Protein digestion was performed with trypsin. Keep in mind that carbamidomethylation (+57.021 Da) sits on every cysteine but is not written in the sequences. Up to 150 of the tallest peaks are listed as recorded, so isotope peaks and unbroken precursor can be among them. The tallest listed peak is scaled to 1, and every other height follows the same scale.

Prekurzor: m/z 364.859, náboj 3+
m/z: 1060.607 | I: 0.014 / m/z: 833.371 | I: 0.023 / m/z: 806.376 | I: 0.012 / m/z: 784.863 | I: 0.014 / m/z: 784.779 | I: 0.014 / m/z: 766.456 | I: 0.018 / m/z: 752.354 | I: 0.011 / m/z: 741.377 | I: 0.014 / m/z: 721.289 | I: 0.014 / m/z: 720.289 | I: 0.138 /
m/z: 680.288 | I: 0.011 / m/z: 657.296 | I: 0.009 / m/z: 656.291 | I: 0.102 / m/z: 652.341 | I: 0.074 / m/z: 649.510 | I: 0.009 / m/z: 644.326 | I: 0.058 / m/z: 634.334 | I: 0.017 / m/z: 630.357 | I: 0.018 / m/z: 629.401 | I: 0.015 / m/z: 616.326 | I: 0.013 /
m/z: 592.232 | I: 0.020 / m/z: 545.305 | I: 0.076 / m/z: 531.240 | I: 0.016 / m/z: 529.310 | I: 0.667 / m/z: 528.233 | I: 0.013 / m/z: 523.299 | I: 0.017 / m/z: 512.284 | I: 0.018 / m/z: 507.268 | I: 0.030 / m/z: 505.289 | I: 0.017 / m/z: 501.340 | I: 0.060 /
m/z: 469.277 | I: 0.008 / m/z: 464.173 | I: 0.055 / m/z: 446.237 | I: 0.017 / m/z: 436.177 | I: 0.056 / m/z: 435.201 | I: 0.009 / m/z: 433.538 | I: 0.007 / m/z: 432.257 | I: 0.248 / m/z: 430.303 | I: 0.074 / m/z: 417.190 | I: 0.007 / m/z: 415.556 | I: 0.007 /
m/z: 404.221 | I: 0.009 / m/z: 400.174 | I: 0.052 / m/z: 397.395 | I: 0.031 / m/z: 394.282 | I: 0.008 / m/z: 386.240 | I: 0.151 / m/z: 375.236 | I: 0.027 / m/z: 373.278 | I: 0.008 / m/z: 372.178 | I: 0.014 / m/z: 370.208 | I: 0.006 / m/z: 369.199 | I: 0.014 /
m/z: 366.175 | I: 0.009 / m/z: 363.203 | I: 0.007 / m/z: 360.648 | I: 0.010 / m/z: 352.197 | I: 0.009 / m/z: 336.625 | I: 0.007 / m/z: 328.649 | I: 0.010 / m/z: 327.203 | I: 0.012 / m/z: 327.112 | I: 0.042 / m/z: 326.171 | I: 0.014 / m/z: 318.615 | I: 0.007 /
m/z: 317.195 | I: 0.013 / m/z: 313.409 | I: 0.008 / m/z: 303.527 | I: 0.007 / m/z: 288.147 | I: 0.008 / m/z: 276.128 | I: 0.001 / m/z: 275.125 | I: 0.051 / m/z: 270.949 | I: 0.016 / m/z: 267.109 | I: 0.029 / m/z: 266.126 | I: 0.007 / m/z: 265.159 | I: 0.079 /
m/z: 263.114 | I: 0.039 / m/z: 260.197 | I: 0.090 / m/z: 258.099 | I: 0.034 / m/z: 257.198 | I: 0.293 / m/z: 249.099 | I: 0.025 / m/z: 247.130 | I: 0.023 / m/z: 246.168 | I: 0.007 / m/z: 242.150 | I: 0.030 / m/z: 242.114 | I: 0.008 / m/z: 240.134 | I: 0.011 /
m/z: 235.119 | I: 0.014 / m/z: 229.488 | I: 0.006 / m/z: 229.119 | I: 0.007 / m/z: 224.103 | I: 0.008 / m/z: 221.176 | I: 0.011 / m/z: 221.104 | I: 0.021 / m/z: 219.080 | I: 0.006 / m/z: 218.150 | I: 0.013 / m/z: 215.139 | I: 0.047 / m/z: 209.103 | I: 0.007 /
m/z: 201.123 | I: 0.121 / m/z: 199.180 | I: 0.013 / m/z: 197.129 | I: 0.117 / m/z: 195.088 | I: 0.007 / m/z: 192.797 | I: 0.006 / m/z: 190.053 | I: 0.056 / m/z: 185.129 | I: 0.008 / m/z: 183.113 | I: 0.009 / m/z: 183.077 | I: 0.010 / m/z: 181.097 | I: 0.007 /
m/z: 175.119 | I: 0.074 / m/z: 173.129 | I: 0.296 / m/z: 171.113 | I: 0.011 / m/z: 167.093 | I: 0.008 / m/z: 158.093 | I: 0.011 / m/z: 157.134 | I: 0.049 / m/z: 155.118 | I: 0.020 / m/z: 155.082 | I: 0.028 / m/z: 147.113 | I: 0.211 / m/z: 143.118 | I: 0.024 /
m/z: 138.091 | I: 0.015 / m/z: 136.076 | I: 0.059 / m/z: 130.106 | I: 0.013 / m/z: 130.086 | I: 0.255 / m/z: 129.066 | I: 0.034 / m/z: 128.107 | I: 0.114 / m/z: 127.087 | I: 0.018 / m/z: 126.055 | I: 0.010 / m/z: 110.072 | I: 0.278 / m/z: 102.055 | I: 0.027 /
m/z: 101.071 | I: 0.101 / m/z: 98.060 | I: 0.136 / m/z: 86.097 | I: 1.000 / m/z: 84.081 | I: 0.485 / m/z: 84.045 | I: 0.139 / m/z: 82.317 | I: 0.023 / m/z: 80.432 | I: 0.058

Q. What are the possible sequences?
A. (ac)-M(ox)HHQAGLIK [near certain, 99%]

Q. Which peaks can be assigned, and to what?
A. 86.097 imm L/I, 84.081 imm K-NH3, 110.072 imm H, 130.086 y1-NH3, 147.113 y1, 84.045 imm Q-NH3, 720.289 b6, 656.291 b6-CH4SO, 101.071 imm Q, 260.197 y2, 430.303 y4, 501.340 y5, 436.177 a3, 190.053 b1, 464.173 b3, 400.174 b3-CH4SO, 327.112 b2, 263.114 b2-CH4SO, 242.150 internal-AGL, 833.371 b7, 592.232 b4, 766.456 y7, 629.401 y6, 721.289 b6 isotope, 528.233 b4-CH4SO, 360.648 b6²⁺, 657.296 b6-CH4SO isotope, 373.278 y3, 417.190 b7²⁺, 370.208 internal-QAGL

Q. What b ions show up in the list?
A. b1, b2, b3, b4, b6 and b7.

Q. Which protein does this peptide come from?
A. DUF4139 domain-containing protein (A0A5K4ENJ7), residues 173 to 181; number of other genes with the same peptide: 6.

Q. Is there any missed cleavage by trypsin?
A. Zero missed sites.